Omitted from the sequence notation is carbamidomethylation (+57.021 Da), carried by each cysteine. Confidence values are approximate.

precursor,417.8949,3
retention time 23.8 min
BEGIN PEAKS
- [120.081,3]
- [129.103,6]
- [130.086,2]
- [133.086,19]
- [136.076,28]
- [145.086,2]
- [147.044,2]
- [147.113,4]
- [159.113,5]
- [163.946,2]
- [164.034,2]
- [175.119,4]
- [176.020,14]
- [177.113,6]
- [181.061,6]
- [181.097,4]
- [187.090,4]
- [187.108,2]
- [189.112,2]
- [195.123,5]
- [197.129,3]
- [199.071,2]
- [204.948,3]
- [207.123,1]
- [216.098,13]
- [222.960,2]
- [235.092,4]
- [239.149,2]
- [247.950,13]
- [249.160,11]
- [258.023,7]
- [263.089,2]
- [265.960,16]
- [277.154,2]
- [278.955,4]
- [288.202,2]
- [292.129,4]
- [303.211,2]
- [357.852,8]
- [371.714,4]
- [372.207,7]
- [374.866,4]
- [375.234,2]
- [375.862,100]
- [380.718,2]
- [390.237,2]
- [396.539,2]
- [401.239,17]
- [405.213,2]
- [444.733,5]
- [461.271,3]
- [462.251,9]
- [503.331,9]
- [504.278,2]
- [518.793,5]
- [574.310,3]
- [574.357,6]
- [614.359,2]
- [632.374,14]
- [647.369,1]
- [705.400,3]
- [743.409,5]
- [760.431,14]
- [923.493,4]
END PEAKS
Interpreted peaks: y(1)-H2O = 129.103, y(1)-NH3 = 130.086, imm. Y = 136.076, y(1) = 147.113, b(2)-NH3 = 199.071, b(2) = 216.098, y(2) = 303.211, y(6)-H2O++ = 371.714, y(6)-NH3++ = 372.207, y(6)++ = 380.718, internal-QLY = 405.213, y(7)++ = 462.251, y(4) = 503.331, y(8)++ = 518.793, y(9)-NH3++ = 574.310, y(5)-H2O = 614.359, y(5) = 632.374, y(6)-NH3 = 743.409, y(6) = 760.431, y(7) = 923.493
Possible peptides: {"SQLYQESLRK": "99%"}
Chemical formula: C54H90N16O18
Precursor mass error: +0.8 ppm
Matched intensity: 30%
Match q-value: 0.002
Order not fixed by the main ion series: S1-Q2, S7-L8

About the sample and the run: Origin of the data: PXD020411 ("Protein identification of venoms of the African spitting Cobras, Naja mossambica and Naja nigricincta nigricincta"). Species in the dataset: Naja mossambica and Naja nigricincta nigricincta. Recorded for this sample: material: venom; extract: unstained SDS-PAGE, in-gel trypsin digestion; method: DDA re-run with precursor exclusion list. Proteins were cut into peptides with trypsin.